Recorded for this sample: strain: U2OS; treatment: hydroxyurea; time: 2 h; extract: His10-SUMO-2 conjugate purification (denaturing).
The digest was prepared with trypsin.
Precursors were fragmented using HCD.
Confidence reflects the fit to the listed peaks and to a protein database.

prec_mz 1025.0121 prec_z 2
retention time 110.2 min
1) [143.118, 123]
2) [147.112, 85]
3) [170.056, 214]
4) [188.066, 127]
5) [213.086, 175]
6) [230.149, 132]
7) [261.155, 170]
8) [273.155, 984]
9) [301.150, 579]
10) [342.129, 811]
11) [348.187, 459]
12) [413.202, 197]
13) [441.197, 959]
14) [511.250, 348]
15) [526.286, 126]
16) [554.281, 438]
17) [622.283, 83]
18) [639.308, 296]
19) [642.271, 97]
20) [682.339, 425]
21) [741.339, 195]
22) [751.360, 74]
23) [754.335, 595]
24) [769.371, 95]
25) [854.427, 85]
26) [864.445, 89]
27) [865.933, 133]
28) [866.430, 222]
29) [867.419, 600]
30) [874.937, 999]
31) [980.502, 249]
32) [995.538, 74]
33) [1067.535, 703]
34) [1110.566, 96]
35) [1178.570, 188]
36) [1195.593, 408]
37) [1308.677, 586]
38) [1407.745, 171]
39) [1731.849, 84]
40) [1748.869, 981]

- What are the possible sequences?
  (+43.01)-SGIPDEVLQSILDQYSNK (prob. 99%)

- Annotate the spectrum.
  147.112 y1
261.155 y2
348.187 y3
511.250 y4
639.308 y5
754.335 y6
867.419 y7
980.502 y8
1067.535 y9
1195.593 y10
1308.677 y11
1407.745 y12
1748.869 y15
874.937 y15^2
188.066 b2
301.150 b3
642.271 b6
741.339 b7
854.427 b8
622.283 y5-17
1178.570 y10-17
1731.849 y15-17
865.933 y15-18^2
866.430 y15-17^2
170.056 b2-18
273.155 a3
213.086 int PD
342.129 int PDE
441.197 int PDEV
554.281 int PDEVL
682.339 int PDEVLQ